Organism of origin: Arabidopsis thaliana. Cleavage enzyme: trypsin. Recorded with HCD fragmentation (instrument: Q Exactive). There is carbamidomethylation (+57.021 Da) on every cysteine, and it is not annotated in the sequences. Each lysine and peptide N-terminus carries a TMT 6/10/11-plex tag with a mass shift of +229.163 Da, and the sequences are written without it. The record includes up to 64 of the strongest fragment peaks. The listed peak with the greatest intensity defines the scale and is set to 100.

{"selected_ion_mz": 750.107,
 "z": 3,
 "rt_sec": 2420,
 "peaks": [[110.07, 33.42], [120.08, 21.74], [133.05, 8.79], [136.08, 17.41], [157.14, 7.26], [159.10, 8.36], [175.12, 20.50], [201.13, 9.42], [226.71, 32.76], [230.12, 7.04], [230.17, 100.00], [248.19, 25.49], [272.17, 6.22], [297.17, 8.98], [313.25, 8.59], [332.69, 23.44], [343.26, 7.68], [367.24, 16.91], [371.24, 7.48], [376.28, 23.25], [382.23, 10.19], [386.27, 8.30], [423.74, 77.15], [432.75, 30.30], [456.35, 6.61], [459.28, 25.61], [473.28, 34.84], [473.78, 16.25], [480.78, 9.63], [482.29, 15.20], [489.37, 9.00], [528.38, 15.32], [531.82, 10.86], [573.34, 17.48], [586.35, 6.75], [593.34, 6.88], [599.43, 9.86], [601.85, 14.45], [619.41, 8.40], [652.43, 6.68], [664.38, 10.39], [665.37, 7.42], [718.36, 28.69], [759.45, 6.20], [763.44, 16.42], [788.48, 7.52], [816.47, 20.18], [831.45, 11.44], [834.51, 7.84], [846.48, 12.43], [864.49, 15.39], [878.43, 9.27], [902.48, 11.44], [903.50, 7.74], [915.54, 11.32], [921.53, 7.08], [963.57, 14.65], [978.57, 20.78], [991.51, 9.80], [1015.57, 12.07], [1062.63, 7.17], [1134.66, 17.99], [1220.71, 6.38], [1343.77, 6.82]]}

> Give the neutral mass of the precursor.
Computed: 2247.299 Da. Method: (m/z − 1.00728) × 3.

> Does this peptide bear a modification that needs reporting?
Yes, it carries deamidation on N16.

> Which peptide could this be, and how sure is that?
{"LLYTNSGVGVLALGSN[+0.9840]GVQR": "85%", "something else": "15%"}

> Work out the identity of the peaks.
m/z 136.08: immonium Y
m/z 175.12: y1
m/z 230.17: tag ion
m/z 343.26: b1
m/z 456.35: b2
m/z 459.28: y4
m/z 619.41: b3
m/z 664.38: y14²⁺
m/z 718.36: y7
m/z 831.45: y8
m/z 834.51: b5
m/z 902.48: y9
m/z 903.50: y9+i
m/z 921.53: b6
m/z 978.57: b7
m/z 1015.57: y10
m/z 1134.66: b9

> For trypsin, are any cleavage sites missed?
No missed cleavages.

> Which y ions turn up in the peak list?
y1, y4, y7, y8, y9, y10 and y14.

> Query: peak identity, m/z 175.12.
The annotation at m/z 175.12 is y1, which stands for the last residue (R), charge 1+.

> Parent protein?
Topless-related protein 2 (TPR2, Q9LRZ0), residues 771 to 790 (not unique: other genes encoding it, 1).